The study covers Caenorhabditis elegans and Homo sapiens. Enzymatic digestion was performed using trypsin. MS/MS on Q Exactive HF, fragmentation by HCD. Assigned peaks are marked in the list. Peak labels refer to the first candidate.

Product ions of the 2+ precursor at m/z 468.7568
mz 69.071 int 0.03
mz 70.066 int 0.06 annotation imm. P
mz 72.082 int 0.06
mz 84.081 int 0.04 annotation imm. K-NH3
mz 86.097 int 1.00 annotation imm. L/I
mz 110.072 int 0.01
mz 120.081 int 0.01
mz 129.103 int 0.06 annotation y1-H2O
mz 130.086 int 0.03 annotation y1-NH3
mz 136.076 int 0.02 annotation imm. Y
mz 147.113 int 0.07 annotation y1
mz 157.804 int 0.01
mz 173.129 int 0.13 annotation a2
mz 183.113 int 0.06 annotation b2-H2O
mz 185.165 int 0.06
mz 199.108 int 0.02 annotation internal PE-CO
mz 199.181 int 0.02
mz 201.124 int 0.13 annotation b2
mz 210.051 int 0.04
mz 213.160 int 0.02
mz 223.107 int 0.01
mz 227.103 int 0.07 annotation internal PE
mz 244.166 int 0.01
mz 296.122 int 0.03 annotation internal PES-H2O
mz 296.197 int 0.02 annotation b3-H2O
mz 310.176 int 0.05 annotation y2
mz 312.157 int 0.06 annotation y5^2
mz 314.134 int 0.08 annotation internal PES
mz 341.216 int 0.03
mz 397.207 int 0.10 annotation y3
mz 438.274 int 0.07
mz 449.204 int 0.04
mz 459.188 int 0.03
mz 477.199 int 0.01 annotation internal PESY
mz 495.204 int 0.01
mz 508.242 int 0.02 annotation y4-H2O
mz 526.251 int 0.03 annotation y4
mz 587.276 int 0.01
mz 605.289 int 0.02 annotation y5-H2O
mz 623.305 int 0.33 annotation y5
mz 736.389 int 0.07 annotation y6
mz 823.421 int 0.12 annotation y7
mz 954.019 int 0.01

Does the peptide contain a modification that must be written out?
No reportable modification.

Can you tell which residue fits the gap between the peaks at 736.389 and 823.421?
Subtraction gives 87.032, which matches the residue mass of serine (S) (87.032).

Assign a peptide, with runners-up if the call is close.
1. ISLPESYK 99%

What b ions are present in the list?
b2.